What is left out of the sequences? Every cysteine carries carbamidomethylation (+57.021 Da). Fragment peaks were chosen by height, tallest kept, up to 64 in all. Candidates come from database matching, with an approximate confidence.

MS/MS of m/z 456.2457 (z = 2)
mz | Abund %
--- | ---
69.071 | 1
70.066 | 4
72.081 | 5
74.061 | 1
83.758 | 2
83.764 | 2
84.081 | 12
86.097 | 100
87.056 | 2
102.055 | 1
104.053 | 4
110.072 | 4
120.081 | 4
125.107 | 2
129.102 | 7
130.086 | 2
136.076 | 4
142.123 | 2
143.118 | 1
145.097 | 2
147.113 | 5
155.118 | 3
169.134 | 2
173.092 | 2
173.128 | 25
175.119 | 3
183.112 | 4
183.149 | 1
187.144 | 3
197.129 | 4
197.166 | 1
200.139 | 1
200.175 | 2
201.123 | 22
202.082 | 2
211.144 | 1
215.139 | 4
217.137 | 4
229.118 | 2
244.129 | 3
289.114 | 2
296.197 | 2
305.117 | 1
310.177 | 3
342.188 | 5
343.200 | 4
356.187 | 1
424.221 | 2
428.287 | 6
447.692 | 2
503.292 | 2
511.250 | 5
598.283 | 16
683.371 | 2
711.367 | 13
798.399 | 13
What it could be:
* LSLSSNYK - high
Monoisotopic mass: 910.4760 Da; Mass error: +0.9 ppm; Matched intensity: 72%; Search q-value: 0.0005; Residues the ladder does not order: none
Identified fragments:
84.081	K-NH3 immonium
86.097	L/I immonium
87.056	N immonium
129.102	y1-H2O
130.086	y1-NH3
136.076	Y immonium
147.113	y1
173.128	a2
183.112	b2-H2O
201.123	b2
202.082	int SN
289.114	int SSN
296.197	b3-H2O
310.177	y2
356.187	y6^2
424.221	y3
511.250	y4
598.283	y5
711.367	y6
798.399	y7

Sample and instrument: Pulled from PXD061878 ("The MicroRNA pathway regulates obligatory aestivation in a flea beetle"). Sample origin: Psylliodes chrysocephalus. Sample details: material: whole body, adult females (pool of 4). The proteins were cleaved with trypsin. The mass spectrometer used was Q Exactive, with HCD as the fragmentation method.